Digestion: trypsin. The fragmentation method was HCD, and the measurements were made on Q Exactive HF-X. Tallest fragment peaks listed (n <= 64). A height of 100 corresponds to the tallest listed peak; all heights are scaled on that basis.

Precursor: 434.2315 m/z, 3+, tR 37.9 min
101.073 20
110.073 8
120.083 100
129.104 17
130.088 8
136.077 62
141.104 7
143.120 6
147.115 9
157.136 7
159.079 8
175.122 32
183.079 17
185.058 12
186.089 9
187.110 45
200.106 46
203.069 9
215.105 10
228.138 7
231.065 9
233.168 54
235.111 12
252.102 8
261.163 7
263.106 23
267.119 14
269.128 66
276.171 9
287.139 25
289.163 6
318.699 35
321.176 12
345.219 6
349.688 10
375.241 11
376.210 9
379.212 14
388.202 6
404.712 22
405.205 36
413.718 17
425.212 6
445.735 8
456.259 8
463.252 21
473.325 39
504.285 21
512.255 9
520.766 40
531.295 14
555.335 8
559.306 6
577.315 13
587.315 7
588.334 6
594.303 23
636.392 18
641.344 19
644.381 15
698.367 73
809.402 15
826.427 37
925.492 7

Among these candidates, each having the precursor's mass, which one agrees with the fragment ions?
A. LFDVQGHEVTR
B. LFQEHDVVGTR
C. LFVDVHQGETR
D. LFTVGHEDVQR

A, peptide LFDVQGHEVTR. Matched b and y ions stand at 15 for A, 5 for B, 8 for C and 4 for D.

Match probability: 0.99
Peak identities: 101.073 -> Imm-Q; 110.073 -> Imm-H; 120.083 -> Imm-F; 175.122 -> y(1)+; 186.089 -> internal QG; 187.110 -> internal DV-CO; 215.105 -> internal DV; 228.138 -> internal VQ; 233.168 -> a(2)+; 235.111 -> internal FD-CO; 261.163 -> b(2)+; 263.106 -> internal FD; 276.171 -> y(2)+; 321.176 -> y(5)++; 349.688 -> y(6)++; 375.241 -> y(3)+; 404.712 -> y(7)-H2O++; 405.205 -> y(7)-NH3++; 413.718 -> y(7)++; 463.252 -> y(8)++; 504.285 -> y(4)+; 512.255 -> y(9)-NH3++; 520.766 -> y(9)++; 594.303 -> y(10)++; 641.344 -> y(5)+; 698.367 -> y(6)+; 809.402 -> y(7)-NH3+; 826.427 -> y(7)+; 925.492 -> y(8)+